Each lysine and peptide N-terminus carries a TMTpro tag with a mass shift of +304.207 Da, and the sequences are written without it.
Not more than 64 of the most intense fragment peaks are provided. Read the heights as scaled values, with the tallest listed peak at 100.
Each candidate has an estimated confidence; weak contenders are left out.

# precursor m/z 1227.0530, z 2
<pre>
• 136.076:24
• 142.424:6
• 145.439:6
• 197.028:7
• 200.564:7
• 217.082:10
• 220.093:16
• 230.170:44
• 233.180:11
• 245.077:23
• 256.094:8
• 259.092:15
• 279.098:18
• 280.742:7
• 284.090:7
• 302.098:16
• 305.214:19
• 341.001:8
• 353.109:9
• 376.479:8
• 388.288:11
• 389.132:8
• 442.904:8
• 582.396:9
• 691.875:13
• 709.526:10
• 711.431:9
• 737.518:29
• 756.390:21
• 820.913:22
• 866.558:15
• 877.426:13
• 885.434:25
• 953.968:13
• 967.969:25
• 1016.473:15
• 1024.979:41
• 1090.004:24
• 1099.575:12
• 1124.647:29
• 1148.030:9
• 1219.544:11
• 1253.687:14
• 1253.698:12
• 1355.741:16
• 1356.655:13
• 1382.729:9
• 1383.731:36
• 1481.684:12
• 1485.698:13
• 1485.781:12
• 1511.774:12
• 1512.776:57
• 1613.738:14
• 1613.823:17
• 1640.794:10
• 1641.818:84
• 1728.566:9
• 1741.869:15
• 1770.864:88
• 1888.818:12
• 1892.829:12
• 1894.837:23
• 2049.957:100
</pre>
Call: KEEEEEEEEYDEGSN (almost certain)
Monoisotopic mass: 2452.0898 Da
Cleavages seen: 9 of 14
Measured neutral mass: 2452.091 Da
Termini: one end was not made by the enzyme
Order taken from the database: Y10-G13, S14-N15
Fragment matches: 737.52 [b1], 1124.65 [b4], 885.43 [b9++], 136.08 [immonium Y], 820.91 [b8++], 756.39 [b7++], 305.21 [tag ion], 220.09 [y2], 866.56 [b2], 1253.69 [b5], 1511.77 [b7], 709.53 [a1], 1382.73 [b6], 389.13 [y4-NH3]

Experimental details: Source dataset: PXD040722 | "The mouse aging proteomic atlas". The sample comes from Mus musculus. Sample details: strain: C57BL/6J; genotype: wild type; mixed in run: ages 6, 15, 24 and 30 months. Protease: trypsin. Note that the instrument was Orbitrap Fusion Lumos.